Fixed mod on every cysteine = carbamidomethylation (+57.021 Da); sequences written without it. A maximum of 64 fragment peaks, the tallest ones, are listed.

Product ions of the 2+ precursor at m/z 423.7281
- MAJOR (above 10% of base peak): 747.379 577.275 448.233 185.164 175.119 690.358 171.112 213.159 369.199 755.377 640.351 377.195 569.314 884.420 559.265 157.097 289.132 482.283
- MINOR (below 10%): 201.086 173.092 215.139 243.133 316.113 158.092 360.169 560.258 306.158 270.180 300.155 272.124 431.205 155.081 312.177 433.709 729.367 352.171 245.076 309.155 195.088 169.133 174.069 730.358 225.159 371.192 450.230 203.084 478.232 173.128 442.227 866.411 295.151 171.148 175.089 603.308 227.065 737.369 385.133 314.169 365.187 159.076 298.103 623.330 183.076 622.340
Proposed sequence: VGIEAAMR
Assignment confidence: 0.99
Mods: none
Error: -1.5 ppm
Explained intensity: 69%
Cleavages seen: 7 of 7
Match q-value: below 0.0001
Assignments: 157.097: b2; 158.092: y1-NH3; 171.112: int(GI); 173.092: int(EA-CO); 175.089: int(AM-CO); 175.119: y1; 183.076: int(EA-H2O); 201.086: int(EA); 203.084: int(AM); 215.139: int(IE-CO); 243.133: int(IE); 270.180: b3; 272.124: int(EAA); 289.132: y2-NH3; 300.155: int(GIE); 306.158: y2; 314.169: int(IEA); 360.169: y3-NH3; 365.187: y7-H2O++; 371.192: int(GIEA); 377.195: y3; 431.205: y4-NH3; 448.233: y4; 559.265: y5-H2O; 577.275: y5; 690.358: y6; 729.367: y7-H2O; 730.358: y7-NH3; 747.379: y7
Probable co-eluting peptide: VLVAEDASLGHR [z=3] - 213.159: b2; 312.177: y2; 369.199: y3; 482.283: y4; 569.314: y5; 640.351: y6; 755.377: y7; 884.420: y8

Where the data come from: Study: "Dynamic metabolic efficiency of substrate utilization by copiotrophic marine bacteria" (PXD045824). The study covers Alteromonas macleodii and Ruegeria pomeroyi DSS-3. Sample details: strain: DSS-3; material: cells; medium: acetate. The peptides result from digestion with trypsin. Analysis was carried out on Orbitrap Fusion.